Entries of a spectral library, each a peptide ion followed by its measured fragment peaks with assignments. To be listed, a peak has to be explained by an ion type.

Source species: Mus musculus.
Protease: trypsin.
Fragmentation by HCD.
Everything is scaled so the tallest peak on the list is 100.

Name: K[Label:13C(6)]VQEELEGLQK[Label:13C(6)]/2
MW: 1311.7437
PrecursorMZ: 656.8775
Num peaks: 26
101.071 10 imm Q
135.122 100 y1-H2O
136.106 13 y1-NH3
153.133 19 y1
216.180 5 b2-H2O
234.191 9 b2
263.181 11 y2-H2O
264.165 18 y2-NH3
281.191 11 y2
344.238 5 b3-H2O
362.249 5 b3
387.151 4 int. QEE
451.297 20 y4
531.281 8 y9-H2O(2+)
580.338 10 y5
693.423 8 y6
733.416 4 b6
822.466 9 y7
862.461 4 b7
919.482 13 b8
951.509 13 y8
1032.565 9 b9
1061.556 5 y9-H2O
1062.542 13 y9-NH3
1079.566 19 y9
1178.634 12 y10
Chance of being right: 0.99

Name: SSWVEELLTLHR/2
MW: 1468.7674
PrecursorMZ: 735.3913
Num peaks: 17
110.072 5 imm H
147.076 6 a2
159.092 100 imm W
175.119 27 y1
274.117 7 int. SW
312.177 14 y2
343.140 47 b3-H2O
361.150 22 b3
425.262 12 y3
460.219 6 b4
526.309 24 y4
639.394 32 y5
752.478 25 y6
881.520 31 y7
992.555 7 y8-H2O
1010.562 72 y8
1109.630 34 y9
Chance of being right: 0.99